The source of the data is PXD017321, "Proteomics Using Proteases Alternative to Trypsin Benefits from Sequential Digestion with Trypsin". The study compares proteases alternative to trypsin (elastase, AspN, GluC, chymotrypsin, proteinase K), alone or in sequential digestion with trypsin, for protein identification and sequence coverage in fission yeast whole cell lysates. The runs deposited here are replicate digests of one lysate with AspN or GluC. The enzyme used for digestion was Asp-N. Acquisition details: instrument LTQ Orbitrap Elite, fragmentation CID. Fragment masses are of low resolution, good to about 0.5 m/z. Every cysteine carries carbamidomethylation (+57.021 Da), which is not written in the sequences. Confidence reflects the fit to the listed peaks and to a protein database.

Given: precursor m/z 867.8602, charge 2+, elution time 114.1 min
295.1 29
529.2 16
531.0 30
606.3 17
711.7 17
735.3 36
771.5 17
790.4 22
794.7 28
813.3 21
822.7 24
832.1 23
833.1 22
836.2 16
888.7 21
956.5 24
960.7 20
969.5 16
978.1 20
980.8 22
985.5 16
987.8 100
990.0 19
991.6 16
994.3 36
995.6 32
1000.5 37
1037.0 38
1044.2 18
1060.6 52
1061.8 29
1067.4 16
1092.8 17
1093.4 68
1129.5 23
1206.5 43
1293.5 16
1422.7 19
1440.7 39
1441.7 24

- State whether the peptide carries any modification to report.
  The answer is no.

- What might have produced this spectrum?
  DYQAQEDNELSFFE
Certainty: very high, 99%

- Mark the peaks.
  295.1 y2; 529.2 y4; 771.5 y6; 1000.5 y8; 1129.5 y9; 606.3 b5; 735.3 b6; 1093.4 b9; 1206.5 b10; 1293.5 b11; 1440.7 b12; 1422.7 b12-H2O; 1441.7 b12 isotope

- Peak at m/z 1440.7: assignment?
  Identity of m/z 1440.7: b12 - the first 12 residues (DYQAQEDNELSF), charge 1+.

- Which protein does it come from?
  Protein app1 (app1, Q9P7E8), residues 810 to 823.